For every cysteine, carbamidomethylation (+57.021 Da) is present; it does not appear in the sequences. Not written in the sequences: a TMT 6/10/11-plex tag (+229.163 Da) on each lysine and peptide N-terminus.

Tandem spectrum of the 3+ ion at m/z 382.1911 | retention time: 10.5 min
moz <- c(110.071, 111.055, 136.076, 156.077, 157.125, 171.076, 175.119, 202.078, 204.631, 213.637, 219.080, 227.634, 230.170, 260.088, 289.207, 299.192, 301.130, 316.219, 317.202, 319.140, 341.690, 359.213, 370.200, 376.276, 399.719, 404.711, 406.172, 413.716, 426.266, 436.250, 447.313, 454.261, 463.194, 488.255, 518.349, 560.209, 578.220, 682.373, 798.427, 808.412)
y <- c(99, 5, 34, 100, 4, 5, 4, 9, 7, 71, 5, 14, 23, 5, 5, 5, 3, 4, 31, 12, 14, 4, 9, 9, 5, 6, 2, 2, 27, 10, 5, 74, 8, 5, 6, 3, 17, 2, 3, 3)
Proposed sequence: SHIDGSYH
Conf.: 0.99
Error: +0.3 ppm; Share of listed intensity explained: 76%; Backbone bonds with an ion: 7 of 7; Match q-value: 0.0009; Termini: one end was not made by the enzyme; Residues the ladder does not order: none
Peak labels: 110.071 -> imm. H | 136.076 -> imm. Y | 156.077 -> y1 | 227.634 -> b2^2 | 230.170 -> whole tag | 260.088 -> internal DGS | 289.207 -> a1 | 301.130 -> y2-18 | 317.202 -> b1 | 319.140 -> y2 | 341.690 -> b4^2 | 370.200 -> b5^2 | 404.711 -> b6-18^2 | 406.172 -> y3 | 413.716 -> b6^2 | 426.266 -> a2 | 436.250 -> b2-18 | 454.261 -> b2 | 463.194 -> y4 | 560.209 -> y5-18 | 578.220 -> y5 | 682.373 -> b4 | 808.412 -> b6-18

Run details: Origin (species): Chryseobacterium sp. P567. Sample details: strain: WX1; material: cells; time: 24 h; medium: doxycycline degradation medium. Cleavage enzyme: trypsin. Peptides were fragmented with HCD and the spectra were recorded on Orbitrap Exploris 480.